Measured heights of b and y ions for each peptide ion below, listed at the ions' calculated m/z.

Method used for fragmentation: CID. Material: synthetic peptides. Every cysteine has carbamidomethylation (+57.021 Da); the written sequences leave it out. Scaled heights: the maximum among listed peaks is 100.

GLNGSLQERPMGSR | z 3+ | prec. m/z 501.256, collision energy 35
171.113	6	b2
175.119	1	y1
225.610	1	y4^2+
262.151	1	y2
274.136	2	y5^2+
285.156	2	b3
319.172	1	y3
342.177	2	b4
352.187	2	y6^2+
416.708	5	y7^2+
429.209	2	b5
450.213	2	y4
478.251	6	b9^2+
480.738	12	y8^2+
537.280	10	y9^2+
542.293	2	b6
547.266	5	y5
580.796	9	y10^2+
592.298	1	b11^2+
609.306	34	y11^2+
620.809	2	b12^2+
664.325	1	b13^2+
666.328	100	y12^2+
670.352	1	b7
703.367	1	y6
722.870	1	y13^2+
799.394	1	b8
832.409	1	y7
955.496	1	b9

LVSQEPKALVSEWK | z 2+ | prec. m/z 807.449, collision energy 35
300.192	1	b3
333.192	23	y2
427.243	1	b8^2+
428.250	2	b4
462.235	3	y3
480.779	1	y8^2+
529.306	5	y9^2+
533.319	1	b10^2+
549.267	17	y4
557.293	11	b5
593.827	1	y10^2+
641.356	9	b12^2+
648.335	11	y5
654.346	2	b6
657.856	5	y11^2+
701.372	100	y12^2+
734.396	5	b13^2+
750.906	9	y13^2+
761.419	9	y6
782.441	3	b7
832.456	9	y7
853.478	7	b8
960.551	3	y8
966.562	8	b9
1057.604	85	y9
1065.630	14	b10
1152.662	3	b11
1186.647	15	y10
1281.705	36	b12
1314.705	1	y11
1401.737	10	y12
1467.784	7	b13
1500.806	1	y13

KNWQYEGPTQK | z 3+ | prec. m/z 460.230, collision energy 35
138.089	1	y2^2+
147.113	3	y1
215.116	1	b3^2+
237.140	7	y4^2+
243.145	3	b2
265.650	20	y5^2+
275.171	3	y2
279.145	14	b4^2+
330.172	11	y6^2+
360.677	21	b5^2+
376.219	4	y3
411.703	40	y7^2+
425.198	100	b6^2+
429.224	8	b3
453.709	27	b7^2+
473.272	30	y4
475.733	2	y8^2+
530.293	100	y5
552.759	2	b9^2+
557.283	41	b4
568.772	4	y9^2+
616.788	10	b10^2+
659.336	41	y6
720.346	23	b5
822.399	8	y7
849.389	8	b6
906.410	3	b7

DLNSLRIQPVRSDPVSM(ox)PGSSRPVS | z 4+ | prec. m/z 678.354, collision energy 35
205.118	1	y2
229.118	1	b2
273.156	1	y5^2+
302.171	2	y3
316.672	1	y6^2+
343.161	1	b3
345.182	1	y7^2+
350.193	1	b6^2+
393.709	43	y8^2+
406.735	1	b7^2+
430.193	1	b4
431.586	1	b11^3+
458.272	5	y4
460.597	3	b12^3+
467.227	5	y9^2+
470.764	5	b8^2+
510.743	6	y10^2+
519.291	1	b9^2+
525.591	1	y15^3+
531.290	4	b14^3+
543.277	1	b5
545.304	6	y5
558.614	1	y16^3+
560.277	2	y11^2+
564.313	8	b15^3+
568.825	3	b10^2+
590.965	2	y17^3+
593.323	11	b16^3+
608.803	2	y12^2+
632.336	10	y6
633.651	8	y18^3+
646.875	5	b11^2+
666.317	10	y13^2+
671.346	1	y19^3+
674.686	1	b18^3+
689.358	7	y7
690.391	3	b12^2+
693.693	4	b19^3+
699.378	2	b6
709.833	1	y14^2+
722.704	5	b20^3+
723.380	2	y20^3+
747.905	7	b13^2+
786.410	67	y8
790.085	3	y22^3+
796.431	8	b14^2+
812.462	1	b7
828.099	7	y23^3+
837.417	3	y16^2+
845.965	100	b15^2+
865.794	1	y24^3+
885.944	4	y17^2+
889.481	18	b16^2+
933.446	1	y9
940.521	2	b8
949.973	1	y18^2+
962.999	83	b17^2+
1006.515	1	y19^2+
1011.525	1	b18^2+
1020.478	1	y10
1037.574	1	b9
1083.552	1	b20^2+
1084.566	1	y20^2+
1119.546	1	y11
1136.642	1	b10
1184.624	1	y22^2+
1216.599	1	y12
1241.645	1	y23^2+
1253.645	1	b23^2+
1292.743	1	b11
1331.626	1	y13
1494.802	1	b13
1574.759	1	y15